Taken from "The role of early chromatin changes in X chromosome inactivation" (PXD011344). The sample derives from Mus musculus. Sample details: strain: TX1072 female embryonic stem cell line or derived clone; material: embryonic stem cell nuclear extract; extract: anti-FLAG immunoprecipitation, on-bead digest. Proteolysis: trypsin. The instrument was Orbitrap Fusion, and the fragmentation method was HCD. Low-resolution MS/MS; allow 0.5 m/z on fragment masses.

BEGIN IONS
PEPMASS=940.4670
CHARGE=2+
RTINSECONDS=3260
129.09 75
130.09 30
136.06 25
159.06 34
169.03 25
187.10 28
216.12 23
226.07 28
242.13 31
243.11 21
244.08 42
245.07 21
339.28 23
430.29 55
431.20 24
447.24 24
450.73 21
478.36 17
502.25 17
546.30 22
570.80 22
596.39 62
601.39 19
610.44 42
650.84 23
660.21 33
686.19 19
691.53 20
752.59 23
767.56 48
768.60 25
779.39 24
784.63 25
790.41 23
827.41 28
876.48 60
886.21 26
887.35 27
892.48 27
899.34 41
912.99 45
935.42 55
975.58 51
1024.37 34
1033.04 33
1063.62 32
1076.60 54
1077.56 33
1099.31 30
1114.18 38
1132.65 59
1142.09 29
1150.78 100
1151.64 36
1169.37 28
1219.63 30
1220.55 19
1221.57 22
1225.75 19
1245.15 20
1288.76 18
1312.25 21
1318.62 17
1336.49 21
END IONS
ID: ELTSAIIDPLS[Phospho]RMEPK 40% / none of these 60%
Peaks accounted for: y(2)+ at 244.08 | y(5)+ at 660.21 | y(6)+ at 827.41 | b(5)+ at 502.25 | y(1)-H2O+ at 129.09 | y(2)-H2O+ or b(2)-NH3+ at 226.07